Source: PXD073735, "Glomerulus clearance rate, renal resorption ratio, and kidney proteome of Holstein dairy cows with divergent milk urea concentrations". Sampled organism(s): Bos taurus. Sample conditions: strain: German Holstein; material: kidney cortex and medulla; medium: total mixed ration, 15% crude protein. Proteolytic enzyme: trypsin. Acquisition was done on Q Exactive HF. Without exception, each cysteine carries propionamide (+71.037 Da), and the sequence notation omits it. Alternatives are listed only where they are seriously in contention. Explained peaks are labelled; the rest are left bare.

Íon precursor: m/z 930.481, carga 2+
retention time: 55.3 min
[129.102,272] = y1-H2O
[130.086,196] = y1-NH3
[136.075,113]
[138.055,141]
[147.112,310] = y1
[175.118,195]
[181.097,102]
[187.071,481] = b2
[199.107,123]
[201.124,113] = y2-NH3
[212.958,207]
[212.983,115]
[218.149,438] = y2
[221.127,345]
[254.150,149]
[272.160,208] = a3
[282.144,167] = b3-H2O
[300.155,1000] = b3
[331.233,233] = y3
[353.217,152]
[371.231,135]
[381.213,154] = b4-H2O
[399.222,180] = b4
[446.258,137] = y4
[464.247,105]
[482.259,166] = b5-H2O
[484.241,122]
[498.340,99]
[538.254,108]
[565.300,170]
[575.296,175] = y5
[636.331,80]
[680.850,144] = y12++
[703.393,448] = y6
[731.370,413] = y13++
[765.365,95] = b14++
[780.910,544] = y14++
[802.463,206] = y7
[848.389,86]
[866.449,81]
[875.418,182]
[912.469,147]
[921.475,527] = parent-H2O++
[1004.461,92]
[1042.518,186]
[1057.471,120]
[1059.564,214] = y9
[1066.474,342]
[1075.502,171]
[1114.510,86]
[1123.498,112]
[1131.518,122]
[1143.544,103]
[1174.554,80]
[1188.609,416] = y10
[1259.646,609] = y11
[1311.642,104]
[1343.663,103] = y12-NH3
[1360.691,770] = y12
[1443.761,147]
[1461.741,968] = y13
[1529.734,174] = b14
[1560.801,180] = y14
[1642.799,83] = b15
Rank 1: EGIVTTAEQEVKEDIAK (confidence 99%)
Modifications: none | Monoisotopic mass: 1858.9524 Da | Matched intensity: 69% | Bond coverage: 14 of 16 | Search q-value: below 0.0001 | Organism: Bos taurus